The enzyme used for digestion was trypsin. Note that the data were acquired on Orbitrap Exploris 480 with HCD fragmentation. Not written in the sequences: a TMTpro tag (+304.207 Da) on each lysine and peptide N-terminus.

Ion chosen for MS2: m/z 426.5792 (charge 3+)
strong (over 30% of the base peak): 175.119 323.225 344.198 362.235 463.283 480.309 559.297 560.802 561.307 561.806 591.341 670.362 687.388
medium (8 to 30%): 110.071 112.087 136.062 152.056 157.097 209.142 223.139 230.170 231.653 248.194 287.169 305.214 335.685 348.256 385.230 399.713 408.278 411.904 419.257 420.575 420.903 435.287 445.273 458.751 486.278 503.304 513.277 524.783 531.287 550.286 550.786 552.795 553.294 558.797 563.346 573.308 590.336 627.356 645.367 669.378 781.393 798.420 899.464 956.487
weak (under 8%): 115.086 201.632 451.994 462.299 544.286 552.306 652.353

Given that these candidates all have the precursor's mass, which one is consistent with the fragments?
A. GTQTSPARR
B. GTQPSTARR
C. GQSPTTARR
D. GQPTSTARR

(B)
Matched b and y ions by option: 9 for A, 11 for B, 6 for C and 7 for D.

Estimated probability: 99%
Explained peaks: R-NH3 immonium at 112.087; y1+ at 175.119; y3++ at 201.632; whole tag at 305.214; y6-NH3++ at 335.685; y6++ at 344.198; b1+ at 362.235; y3-NH3+ at 385.230; y7-NH3++ at 399.713; precursor-H2O+++ at 420.575; precursor-NH3+++ at 420.903; a2+ at 435.287; b2-H2O+ at 445.273; y8++ at 458.751; b2+ at 463.283; y4-NH3+ at 486.278; y4+ at 503.304; internal PSTAR at 513.277; b8++ at 552.306; a3+ at 563.346; y5-NH3+ at 573.308; y5+ at 590.336; b3+ at 591.341; y6-H2O+ at 669.378; y6-NH3+ at 670.362; y6+ at 687.388; y7-NH3+ at 798.420; y8-NH3+ at 899.464